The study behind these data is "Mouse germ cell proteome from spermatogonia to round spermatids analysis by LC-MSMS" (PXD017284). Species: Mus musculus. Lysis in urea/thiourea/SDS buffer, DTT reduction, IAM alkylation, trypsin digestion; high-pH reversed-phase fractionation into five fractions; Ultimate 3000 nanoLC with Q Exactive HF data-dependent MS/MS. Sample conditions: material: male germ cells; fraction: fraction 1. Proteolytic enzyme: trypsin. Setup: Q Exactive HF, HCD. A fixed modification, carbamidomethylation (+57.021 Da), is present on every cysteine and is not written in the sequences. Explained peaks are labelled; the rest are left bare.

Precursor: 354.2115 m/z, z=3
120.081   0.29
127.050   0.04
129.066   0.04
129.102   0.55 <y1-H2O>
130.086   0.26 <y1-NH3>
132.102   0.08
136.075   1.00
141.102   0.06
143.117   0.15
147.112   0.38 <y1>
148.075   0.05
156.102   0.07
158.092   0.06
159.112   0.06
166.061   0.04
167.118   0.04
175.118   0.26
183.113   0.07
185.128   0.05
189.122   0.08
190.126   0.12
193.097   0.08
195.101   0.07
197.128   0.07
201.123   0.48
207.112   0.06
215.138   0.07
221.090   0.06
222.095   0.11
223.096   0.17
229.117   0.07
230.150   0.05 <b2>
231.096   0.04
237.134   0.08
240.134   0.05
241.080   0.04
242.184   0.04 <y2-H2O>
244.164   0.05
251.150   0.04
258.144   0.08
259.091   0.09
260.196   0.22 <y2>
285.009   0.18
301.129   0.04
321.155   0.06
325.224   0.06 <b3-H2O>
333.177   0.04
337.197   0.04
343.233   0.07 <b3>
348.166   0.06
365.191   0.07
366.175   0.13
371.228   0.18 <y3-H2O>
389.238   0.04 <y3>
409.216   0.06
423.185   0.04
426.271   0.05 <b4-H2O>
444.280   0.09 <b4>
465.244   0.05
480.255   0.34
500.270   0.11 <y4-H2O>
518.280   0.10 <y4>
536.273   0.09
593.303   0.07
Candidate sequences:
1. TKLTVEELK, 0.99
Monoisotopic mass: 1059.6176 Da
Precursor error: -4.6 ppm
Explained intensity: 28%
Bonds covered: 7 of 8
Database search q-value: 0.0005
Stretches of unproven order: T1-K2